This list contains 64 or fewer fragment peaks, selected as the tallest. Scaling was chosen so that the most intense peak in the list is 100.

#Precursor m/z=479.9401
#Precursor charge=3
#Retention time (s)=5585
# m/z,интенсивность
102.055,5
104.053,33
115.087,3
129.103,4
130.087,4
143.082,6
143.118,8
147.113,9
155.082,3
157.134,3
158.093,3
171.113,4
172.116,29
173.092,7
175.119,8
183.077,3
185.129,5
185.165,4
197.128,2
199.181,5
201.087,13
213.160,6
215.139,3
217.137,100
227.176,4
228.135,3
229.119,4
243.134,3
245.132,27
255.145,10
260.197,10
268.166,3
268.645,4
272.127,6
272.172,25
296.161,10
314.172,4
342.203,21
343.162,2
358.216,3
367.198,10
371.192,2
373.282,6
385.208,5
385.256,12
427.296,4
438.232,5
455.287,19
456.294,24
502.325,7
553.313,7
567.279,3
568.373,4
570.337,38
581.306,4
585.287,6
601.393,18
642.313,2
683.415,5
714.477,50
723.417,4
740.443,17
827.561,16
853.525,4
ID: EALAAELGLNALPR
Confidence: very high
Intensity explained: 35%
Bond coverage: 11 of 13
Protein: DUF177 domain-containing protein (Pden_1895, A1B396)
Order not fixed by the main ion series: E1-A2, A5-E6
Peak assignments: 102.055 a1 | 158.093 y1-NH3 | 173.092 a2 | 175.119 y1 | 183.077 b2-H2O | 201.087 b2 | 255.145 y2-NH3 | 272.127 int. AAE | 272.172 y2 | 296.161 b3-H2O | 314.172 b3 | 367.198 b4-H2O | 371.192 int. AELG | 385.208 b4 | 385.256 y3 | 438.232 b5-H2O | 456.294 y4 | 553.313 y5-NH3 | 567.279 b6-H2O | 570.337 y5 | 585.287 b6 | 683.415 y6 | 723.417 y7-NH3 | 740.443 y7 | 853.525 y8

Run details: Derived from Paracoccus denitrificans PD1222. The protein sample was treated with trypsin for digestion. Instrument used: Q Exactive.